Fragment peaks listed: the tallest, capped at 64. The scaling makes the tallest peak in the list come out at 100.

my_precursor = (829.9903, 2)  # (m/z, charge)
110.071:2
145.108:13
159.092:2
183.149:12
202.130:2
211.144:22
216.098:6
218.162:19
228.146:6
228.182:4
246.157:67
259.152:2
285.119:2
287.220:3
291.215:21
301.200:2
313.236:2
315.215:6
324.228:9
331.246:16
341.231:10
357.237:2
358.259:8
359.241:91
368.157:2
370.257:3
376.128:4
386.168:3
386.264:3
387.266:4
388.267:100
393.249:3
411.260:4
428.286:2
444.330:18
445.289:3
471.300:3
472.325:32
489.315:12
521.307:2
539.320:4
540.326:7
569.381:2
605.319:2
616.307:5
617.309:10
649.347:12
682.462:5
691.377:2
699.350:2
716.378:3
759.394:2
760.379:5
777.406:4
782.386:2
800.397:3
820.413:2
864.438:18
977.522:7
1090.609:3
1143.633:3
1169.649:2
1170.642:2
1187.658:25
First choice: (itraq4)-TIIPLISQC(cam)TPK(itraq4)
Estimated probability: 0.99
Molecular formula: C69[13C]6H131N17[15N]2O20S
Calculated monoisotopic mass: 1657.9680 Da
Precursor mass error: -1.2 ppm
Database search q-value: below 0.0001
Organism: Mus musculus
Precursor neutral mass: 1657.966 Da
Identified fragments: 291.22 is y1 | 388.27 is y2 | 489.32 is y3 | 649.35 is y4 | 777.41 is y5 | 864.44 is y6 | 977.52 is y7 | 1090.61 is y8 | 1187.66 is y9 | 246.16 is b1 | 359.24 is b2 | 472.33 is b3 | 569.38 is b4 | 682.46 is b5 | 370.26 is y2-18 | 471.30 is y3-18 | 759.39 is y5-18 | 760.38 is y5-17 | 1169.65 is y9-18 | 1170.64 is y9-17 | 341.23 is b2-18 | 218.16 is a1 | 331.25 is a2 | 444.33 is a3 | 183.15 is int IP-28 | 211.14 is int IP | 216.10 is int SQ | 324.23 is int IIP | 376.13 is int SQC(cam) | 411.26 is int PLIS | 539.32 is int PLISQ | 699.35 is int PLISQC(cam) | 145.11 is tag ion

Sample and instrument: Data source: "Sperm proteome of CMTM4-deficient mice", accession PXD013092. Organism of origin: Mus musculus. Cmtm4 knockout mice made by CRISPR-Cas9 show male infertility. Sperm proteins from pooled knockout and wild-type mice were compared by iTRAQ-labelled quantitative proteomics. Recorded for this sample: material: sperm; itraq mix: Cmtm4 knockout and wild type. The digestion used trypsin. Recorded on Q Exactive.